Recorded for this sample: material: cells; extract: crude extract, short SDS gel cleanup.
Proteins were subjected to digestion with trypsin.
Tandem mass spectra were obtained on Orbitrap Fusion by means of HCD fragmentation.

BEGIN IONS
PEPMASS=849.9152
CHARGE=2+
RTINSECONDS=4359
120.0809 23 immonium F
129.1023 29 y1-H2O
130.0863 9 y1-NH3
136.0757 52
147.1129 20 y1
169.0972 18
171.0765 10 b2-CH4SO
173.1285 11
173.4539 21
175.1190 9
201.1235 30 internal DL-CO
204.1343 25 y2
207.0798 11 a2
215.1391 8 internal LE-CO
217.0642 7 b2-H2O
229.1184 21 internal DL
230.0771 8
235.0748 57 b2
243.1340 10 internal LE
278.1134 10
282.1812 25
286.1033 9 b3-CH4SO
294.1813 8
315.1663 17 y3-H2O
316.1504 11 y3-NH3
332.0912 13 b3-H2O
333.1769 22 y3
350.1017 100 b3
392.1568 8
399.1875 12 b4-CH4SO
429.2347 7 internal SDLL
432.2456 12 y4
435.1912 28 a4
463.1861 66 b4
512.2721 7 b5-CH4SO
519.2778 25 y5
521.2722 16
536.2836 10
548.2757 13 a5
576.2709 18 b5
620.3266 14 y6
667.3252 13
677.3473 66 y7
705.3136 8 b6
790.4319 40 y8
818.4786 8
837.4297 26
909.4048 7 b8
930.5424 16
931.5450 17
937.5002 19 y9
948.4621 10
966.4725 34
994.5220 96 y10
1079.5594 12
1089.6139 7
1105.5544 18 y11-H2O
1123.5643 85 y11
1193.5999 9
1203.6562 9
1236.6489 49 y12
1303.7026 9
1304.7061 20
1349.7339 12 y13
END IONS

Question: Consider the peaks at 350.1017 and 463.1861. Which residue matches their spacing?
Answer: The gap amounts to 113.0844; the matching residue is leucine or isoleucine (L/I) at residue mass 113.0841.

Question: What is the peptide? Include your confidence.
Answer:
- M[+15.9949]SDLLEGFLGTSVEGK: 0.99

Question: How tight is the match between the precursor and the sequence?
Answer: Theoretical m/z = 849.9164, thus error = -1.4 ppm.

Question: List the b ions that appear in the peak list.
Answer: b2, b3, b4, b5, b6 and b8.